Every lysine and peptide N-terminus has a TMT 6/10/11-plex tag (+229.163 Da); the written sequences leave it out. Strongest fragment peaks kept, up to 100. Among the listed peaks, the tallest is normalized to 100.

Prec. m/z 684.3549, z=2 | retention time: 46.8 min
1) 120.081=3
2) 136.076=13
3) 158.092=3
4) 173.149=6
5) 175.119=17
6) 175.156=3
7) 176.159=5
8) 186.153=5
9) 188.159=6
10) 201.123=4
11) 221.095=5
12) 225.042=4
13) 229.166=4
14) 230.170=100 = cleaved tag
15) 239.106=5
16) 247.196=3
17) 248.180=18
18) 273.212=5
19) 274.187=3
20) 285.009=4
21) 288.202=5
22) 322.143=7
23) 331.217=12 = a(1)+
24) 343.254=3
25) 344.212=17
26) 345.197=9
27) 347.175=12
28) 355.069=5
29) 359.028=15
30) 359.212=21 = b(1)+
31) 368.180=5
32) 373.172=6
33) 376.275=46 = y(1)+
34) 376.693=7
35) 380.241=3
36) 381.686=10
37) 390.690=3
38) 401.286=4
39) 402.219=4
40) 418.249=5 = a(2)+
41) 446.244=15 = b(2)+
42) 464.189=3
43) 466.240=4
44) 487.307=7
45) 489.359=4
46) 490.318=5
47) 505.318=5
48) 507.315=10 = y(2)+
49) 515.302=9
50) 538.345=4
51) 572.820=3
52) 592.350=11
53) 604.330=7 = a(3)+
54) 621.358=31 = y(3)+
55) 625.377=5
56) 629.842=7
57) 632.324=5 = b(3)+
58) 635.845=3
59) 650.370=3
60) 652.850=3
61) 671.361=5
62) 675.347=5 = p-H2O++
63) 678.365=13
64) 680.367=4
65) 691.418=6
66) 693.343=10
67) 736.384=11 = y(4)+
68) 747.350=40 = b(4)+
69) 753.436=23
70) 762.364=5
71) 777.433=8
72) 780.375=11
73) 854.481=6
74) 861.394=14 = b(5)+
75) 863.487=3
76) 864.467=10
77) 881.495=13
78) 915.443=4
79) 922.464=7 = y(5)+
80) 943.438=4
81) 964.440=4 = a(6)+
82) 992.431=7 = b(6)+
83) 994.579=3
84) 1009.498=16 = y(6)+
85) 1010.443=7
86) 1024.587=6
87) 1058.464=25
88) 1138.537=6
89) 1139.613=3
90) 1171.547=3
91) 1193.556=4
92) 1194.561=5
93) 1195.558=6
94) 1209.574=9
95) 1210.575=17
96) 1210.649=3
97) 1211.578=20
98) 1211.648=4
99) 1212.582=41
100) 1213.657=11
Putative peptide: ESWDNMK, probability 99%
Modified residues: only the fixed ones | Cleavages seen: 6 of 6 | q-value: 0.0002 | Species: Drosophila melanogaster | Observed mass: 1366.695 Da

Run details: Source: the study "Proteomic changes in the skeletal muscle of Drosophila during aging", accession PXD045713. Origin (species): Drosophila melanogaster. Conditions of this sample: run type: fraction series; strain: w1118; material: thorax (skeletal muscle), male; mixed conditions: age 1 week and 8 weeks; fraction: 12. Proteins were proteolysed with trypsin. The measurements used Orbitrap Fusion as the mass spectrometer and HCD for fragmentation.